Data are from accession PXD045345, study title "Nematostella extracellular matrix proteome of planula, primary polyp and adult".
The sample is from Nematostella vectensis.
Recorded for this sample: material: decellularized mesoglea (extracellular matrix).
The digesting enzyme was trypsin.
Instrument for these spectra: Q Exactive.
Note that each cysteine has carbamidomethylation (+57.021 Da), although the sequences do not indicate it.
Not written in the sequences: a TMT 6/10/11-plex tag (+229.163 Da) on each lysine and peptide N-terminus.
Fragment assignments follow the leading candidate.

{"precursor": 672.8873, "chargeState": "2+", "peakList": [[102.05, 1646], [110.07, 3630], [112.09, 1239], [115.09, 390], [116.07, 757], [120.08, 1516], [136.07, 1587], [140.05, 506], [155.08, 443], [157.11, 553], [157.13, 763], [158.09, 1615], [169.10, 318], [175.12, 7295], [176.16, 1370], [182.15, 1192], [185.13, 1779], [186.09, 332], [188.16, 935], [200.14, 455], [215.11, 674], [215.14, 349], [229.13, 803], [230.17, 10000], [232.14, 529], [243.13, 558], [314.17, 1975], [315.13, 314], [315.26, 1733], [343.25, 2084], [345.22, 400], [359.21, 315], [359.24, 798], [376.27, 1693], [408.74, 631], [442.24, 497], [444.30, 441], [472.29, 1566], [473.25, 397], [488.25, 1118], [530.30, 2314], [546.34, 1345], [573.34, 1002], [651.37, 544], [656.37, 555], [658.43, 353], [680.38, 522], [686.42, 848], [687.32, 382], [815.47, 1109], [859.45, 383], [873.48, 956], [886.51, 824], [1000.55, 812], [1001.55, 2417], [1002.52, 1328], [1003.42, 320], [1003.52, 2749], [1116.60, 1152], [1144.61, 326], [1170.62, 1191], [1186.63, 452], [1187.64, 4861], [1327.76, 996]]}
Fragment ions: y1+ +R 175.12; y2+ +G 232.14; y3+ +I 345.22; y5+ +AN 530.30; y8+ +TLE 873.48; y9+ +E 1002.52; b1+ +I 343.25; b2+ +E 472.29; b3+ +T 573.34; b4+ +L 686.42; b5+ +E 815.47; b6+ +A 886.51; b7+ +N 1000.55; y1-H2O+ 157.11; y1-NH3+ 158.09; y2-NH3+ 215.11; y4-NH3+ 442.24; a1+ 315.26; a2+ 444.30; a4+ 658.43; LEA internal 314.17; EAN internal 315.13; immonium E 102.05; immonium R-NH3 112.09; tag ion 230.17
Plausible peptides: {"IETLEANIGR": "confident"}
Modified residues: only the fixed ones
Chemical formula: C55[13C]4H102N15[15N]O19
Share of listed intensity explained: 51%
Bond coverage: 9 of 9
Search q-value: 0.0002
Protein match: UBA domain-containing protein (NEMVEDRAFT_v1g242771, A7S4C6)
Species: Nematostella vectensis
Order not shown by the fragments: none